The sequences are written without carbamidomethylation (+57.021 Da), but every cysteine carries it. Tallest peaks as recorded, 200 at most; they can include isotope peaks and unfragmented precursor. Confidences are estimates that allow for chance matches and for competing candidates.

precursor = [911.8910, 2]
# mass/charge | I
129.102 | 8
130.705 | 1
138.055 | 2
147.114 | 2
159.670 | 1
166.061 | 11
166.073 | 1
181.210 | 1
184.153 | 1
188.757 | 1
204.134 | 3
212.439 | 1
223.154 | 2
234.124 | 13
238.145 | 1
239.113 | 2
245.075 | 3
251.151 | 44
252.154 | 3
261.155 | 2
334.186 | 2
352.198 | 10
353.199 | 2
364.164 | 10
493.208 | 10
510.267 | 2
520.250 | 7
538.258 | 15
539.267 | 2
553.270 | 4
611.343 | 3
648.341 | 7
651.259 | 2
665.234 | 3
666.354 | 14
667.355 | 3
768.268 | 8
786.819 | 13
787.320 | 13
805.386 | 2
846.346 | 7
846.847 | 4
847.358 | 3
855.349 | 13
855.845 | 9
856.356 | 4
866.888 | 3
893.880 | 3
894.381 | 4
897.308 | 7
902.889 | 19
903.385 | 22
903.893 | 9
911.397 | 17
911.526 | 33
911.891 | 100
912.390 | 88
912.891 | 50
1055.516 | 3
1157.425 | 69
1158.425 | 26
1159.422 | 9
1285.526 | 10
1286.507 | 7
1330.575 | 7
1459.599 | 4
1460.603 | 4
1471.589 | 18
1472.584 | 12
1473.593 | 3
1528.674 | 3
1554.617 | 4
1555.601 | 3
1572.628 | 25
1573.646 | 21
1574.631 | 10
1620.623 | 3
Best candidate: IHTGEKPYECDECGK
Confidence: 85%
Precursor error: +0.7 ppm
Intensity explained: 81%
Bonds covered: 11 of 14
Neutral mass: 1821.767 Da
Annotated peaks: 129.102 is y(1)-H2O | 147.114 is y(1) | 204.134 is y(2) | 223.154 is a(2) | 239.113 is HT internal | 245.075 is DE internal | 251.151 is b(2) | 252.154 is b(2) isotope | 334.186 is b(3)-H2O | 352.198 is b(3) | 353.199 is b(3) isotope | 364.164 is y(3) | 493.208 is y(4) | 510.267 is a(5) | 520.250 is b(5)-H2O | 538.258 is b(5) | 539.267 is b(5) isotope | 648.341 is b(6)-H2O | 666.354 is b(6) | 667.355 is b(6) isotope | 768.268 is y(6) | 786.819 is y(13)²⁺ | 787.320 is y(13)²⁺ isotope | 846.346 is y(14)-H2O²⁺ | 846.847 is y(14)-H2O²⁺ isotope | 855.349 is y(14)²⁺ | 855.845 is y(14)²⁺ isotope | 897.308 is y(7) | 902.889 is precursor-H2O²⁺ | 903.385 is precursor-H2O²⁺ isotope | 903.893 is precursor-H2O²⁺ 2nd isotope | 911.891 is precursor²⁺ | 912.390 is precursor²⁺ isotope | 912.891 is precursor²⁺ 2nd isotope | 1055.516 is b(9) | 1157.425 is y(9) | 1158.425 is y(9) isotope | 1159.422 is y(9) 2nd isotope | 1285.526 is y(10) | 1330.575 is b(11) | 1471.589 is y(12) | 1472.584 is y(12) isotope | 1473.593 is y(12) 2nd isotope | 1554.617 is y(13)-H2O | 1555.601 is y(13)-NH3 | 1572.628 is y(13)

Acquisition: The sample analysed here came from Homo sapiens. Sample conditions: strain: U2OS; treatment: hydroxyurea; time: 2 h; extract: His10-SUMO-2 conjugate purification (denaturing). Proteins were subjected to digestion with trypsin. Fragmentation was carried out by HCD.